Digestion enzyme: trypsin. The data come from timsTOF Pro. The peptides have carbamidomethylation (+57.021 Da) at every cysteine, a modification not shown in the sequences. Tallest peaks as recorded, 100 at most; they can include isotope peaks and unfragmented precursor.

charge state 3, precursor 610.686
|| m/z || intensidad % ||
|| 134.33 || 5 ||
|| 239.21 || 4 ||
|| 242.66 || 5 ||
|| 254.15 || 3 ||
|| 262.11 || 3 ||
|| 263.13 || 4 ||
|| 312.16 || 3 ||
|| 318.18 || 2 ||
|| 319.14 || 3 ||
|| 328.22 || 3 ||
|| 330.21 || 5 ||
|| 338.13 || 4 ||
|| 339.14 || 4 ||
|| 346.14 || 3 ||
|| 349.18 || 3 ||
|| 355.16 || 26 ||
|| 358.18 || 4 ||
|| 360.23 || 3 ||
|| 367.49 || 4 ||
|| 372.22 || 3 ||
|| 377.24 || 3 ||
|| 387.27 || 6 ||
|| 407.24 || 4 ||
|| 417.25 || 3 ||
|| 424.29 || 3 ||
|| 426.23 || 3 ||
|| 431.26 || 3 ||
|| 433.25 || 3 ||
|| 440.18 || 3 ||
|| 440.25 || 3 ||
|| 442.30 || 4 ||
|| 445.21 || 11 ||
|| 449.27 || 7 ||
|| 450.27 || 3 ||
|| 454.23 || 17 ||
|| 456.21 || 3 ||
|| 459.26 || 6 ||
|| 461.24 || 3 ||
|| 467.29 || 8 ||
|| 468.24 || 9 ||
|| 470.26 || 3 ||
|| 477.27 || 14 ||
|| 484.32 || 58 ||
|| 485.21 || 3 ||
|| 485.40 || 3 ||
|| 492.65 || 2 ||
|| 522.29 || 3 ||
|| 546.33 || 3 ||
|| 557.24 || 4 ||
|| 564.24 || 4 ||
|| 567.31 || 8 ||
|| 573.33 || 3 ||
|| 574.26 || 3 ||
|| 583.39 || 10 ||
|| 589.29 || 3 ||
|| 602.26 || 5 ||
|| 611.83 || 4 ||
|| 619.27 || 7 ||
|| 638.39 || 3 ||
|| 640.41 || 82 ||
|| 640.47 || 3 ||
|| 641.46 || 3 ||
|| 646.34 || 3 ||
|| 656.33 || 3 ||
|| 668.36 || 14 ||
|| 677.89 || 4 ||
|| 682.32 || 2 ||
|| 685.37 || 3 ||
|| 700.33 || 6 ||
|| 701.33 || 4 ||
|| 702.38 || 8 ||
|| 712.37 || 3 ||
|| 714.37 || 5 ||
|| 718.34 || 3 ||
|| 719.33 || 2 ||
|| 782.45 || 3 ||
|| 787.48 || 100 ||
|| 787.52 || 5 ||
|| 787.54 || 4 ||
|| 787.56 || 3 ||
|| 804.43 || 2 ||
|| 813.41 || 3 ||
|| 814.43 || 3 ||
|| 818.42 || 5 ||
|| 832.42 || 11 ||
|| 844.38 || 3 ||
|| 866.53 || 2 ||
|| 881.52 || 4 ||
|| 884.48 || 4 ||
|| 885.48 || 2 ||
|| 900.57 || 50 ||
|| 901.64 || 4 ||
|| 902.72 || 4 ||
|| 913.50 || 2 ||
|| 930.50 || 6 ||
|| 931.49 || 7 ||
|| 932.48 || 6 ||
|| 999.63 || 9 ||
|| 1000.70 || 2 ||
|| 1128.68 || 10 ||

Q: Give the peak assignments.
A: 242.66: y4^2+, 254.15: internal GVP, 318.18: internal LFG, 355.16: internal PQE, 360.23: internal VLF, 387.27: y3, 417.25: internal VLFG, 449.27: a4, 454.23: internal PQEV, 456.21: internal TPQE, 459.26: b4-18, 467.29: y4-17, 470.26: internal QEVL, 477.27: b4, 484.32: y4, 567.31: internal PQEVL, 583.39: y5, 640.41: y6, 702.38: b6, 787.48: y7, 813.41: b7-18, 900.57: y8, 930.50: b8, 999.63: y9, 1128.68: y10

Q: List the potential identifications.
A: LVYTPQEVLFGVPIVR (prob. 0.99)

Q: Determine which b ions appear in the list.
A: b4, b6 and b8.

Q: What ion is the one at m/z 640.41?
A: The peak at m/z 640.41 belongs to y6, i.e. the last 6 residues (GVPIVR), charge 1+.

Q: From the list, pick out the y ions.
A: y3, y4, y5, y6, y7, y8, y9 and y10.